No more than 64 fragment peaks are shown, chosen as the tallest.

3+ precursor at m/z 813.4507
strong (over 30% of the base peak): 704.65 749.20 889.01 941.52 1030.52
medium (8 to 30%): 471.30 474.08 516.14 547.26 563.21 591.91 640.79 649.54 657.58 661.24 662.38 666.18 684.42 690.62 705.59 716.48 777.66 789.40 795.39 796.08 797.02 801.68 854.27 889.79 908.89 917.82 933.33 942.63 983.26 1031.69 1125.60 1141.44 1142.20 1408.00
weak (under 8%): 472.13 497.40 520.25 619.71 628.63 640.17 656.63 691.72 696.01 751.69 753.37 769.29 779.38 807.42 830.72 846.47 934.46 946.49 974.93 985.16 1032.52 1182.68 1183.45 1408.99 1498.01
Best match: (tmt)-K(tmt)EPQPSGPQ(deam)PSGGAGGGGGK(tmt)
Confidence in the match: 70%
Runners-up: (tmt)-K(tmt)EPQPSGPQPSGGAGGGGGK(tmt) at M+1 (25%)
Either deamidation, or the instrument picked a heavier isotope.
Taxon: Mus musculus
Observed mass: 2437.330 Da
Fragment assignments (best match):
- b4++, 471.30
- y11++, 516.14
- y4+, 547.26
- b6++, 563.21
- b7++, 591.91
- y13++, 628.63
- b8++, 640.79
- y14++, 657.58
- y6+, 661.24
- b9++, 704.65
- b2+, 716.48
- y16++, 749.20
- b10++, 753.37
- y8+, 789.40
- b3-H2O+, 795.39
- b11++, 797.02
- prec-H2O+++, 807.42
- y9+, 846.47
- b13++, 854.27
- b15-H2O++, 908.89
- y10+, 933.33
- y10+ 13C, 934.46
- b4+, 941.52
- b4+ 13C, 942.63
- b16++, 946.49
- b17++, 974.93
- y11+, 1030.52
- y11+ 13C, 1031.69
- b6+, 1125.60
- b7+, 1182.68

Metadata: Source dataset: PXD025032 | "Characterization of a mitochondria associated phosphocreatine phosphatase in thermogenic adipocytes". The analysed material came from Mus musculus. Proteins were proteolysed with trypsin. The instrument was Orbitrap Fusion Lumos, and the fragmentation method was CID. MS2 resolution: low (0.5 m/z tolerance).